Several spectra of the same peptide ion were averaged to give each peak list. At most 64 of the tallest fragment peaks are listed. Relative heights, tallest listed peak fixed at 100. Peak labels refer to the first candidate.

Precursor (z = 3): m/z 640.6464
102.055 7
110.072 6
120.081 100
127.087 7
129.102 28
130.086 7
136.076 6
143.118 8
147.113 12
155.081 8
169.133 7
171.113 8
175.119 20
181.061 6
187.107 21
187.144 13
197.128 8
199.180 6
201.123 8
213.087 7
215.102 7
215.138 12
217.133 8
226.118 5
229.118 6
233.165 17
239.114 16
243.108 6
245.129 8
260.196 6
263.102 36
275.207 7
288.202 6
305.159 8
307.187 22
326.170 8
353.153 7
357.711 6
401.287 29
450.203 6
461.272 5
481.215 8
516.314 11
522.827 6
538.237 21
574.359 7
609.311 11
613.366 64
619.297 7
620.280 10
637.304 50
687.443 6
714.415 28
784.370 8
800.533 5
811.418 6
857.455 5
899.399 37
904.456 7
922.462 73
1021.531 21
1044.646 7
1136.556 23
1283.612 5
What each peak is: y1 +R 175.119, y2 +L 288.202, y3 +I 401.287, y4 +D 516.314, y5 +P 613.366, y5(2+) 307.187, y6 +T 714.415, y6(2+) 357.711, y7 +Y(+44.99) 922.462, y8 +V 1021.531, y9 +D 1136.556, b2 +TH 239.114, b3 +N 353.153, b4 +Q 481.215, b5 +G 538.237, b6 +V 637.304, b7 +F 784.370, b8 +D 899.399, b8(2+) 450.203, y7-H2O 904.456, b6-H2O 619.297, b6-NH3 620.280, a6 609.311, internal-DV-CO 187.107, internal-DI-CO 201.123, internal-PD 213.087, internal-DV 215.102, internal-DI 229.118, internal-NQ 243.108, internal-FD 263.102, internal-PDI 326.170, H immonium 110.072, F immonium 120.081, Y immonium 136.076
Top hit: THNQGVFDVY(+44.99)TPDILR (99%)
Elemental formula: C84H126N24O28; Share of listed intensity explained: 74%; Organism: Escherichia coli; Stretches of unproven order: T1-H2

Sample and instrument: Species sampled: Escherichia coli. The data were collected using HCD fragmentation.